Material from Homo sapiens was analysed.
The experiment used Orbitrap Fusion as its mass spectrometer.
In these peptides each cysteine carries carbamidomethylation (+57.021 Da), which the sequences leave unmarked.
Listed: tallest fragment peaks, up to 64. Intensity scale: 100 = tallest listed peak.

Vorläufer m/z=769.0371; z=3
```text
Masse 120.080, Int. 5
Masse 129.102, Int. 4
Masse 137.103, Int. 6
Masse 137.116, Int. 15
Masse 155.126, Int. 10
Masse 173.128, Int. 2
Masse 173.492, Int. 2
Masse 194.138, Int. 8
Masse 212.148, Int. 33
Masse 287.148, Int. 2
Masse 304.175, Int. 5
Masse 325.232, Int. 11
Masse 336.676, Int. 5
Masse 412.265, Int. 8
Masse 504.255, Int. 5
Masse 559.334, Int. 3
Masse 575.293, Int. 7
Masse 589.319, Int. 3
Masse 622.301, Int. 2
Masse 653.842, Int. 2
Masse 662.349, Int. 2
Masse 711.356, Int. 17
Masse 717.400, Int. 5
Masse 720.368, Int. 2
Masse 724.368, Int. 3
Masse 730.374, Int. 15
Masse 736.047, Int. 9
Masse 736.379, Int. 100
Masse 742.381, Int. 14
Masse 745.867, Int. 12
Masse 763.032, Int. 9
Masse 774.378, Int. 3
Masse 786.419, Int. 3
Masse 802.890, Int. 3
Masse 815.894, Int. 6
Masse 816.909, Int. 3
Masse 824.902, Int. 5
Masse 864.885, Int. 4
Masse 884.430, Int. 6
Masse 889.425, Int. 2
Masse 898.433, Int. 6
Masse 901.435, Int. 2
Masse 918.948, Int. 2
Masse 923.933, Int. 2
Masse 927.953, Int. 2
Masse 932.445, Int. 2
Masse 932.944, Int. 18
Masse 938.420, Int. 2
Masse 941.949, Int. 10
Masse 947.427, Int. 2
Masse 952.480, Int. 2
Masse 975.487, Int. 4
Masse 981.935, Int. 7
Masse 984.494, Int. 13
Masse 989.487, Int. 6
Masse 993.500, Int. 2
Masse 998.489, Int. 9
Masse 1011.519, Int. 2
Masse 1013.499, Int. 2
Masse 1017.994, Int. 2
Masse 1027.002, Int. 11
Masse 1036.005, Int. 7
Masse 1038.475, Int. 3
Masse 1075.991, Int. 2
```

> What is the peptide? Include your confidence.
HR(+10)AEAPPLER(+10)EDS(ph)GTFSLGK(+8) (99%)

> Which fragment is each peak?
* 155.126 = y(1)
* 212.148 = y(2)
* 325.232 = y(3)
* 412.265 = y(4)
* 559.334 = y(5)
* 717.400 = y(7)
* 901.435 = y(16)++
* 304.175 = b(2)
* 504.255 = b(4)
* 575.293 = b(5)
* 336.676 = b(6)++
* 1011.519 = b(9)
* 589.319 = b(10)++
* 653.842 = b(11)++
* 711.356 = b(12)++
* 947.427 = b(16)++
* 1075.991 = b(19)++
* 137.116 = y(1)-H2O
* 194.138 = y(2)-H2O
* 786.419 = y(8)-H3PO4
* 952.480 = y(18)-H3PO4++
* 287.148 = b(2)-NH3
* 745.867 = b(13)-H3PO4++
* 774.378 = b(14)-H3PO4++
* 824.902 = b(15)-H3PO4++
* 864.885 = b(15)-H2O++
* 898.433 = b(16)-H3PO4++
* 938.420 = b(16)-H2O++
* 941.949 = b(17)-H3PO4++
* 981.935 = b(17)-H2O++
* 998.489 = b(18)-H3PO4++
* 1038.475 = b(18)-H2O++
* 1027.002 = b(19)-H3PO4++
* 736.379 = parent-H3PO4+++
* 763.032 = parent-H2O+++
* 120.080 = imm. F

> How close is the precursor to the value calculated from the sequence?
The mass error is 0.0 ppm, as the calculated m/z is 769.0371.

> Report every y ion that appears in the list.
y1, y2, y3, y4, y5, y7 and y16.

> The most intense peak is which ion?
m/z 736.379, ion parent-H3PO4+++, the whole peptide after loss of phosphoric acid.

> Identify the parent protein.
Interferon-inducible double-stranded RNA-dependent protein kinase activator A (PRKRA, O75569), residues 6 to 25.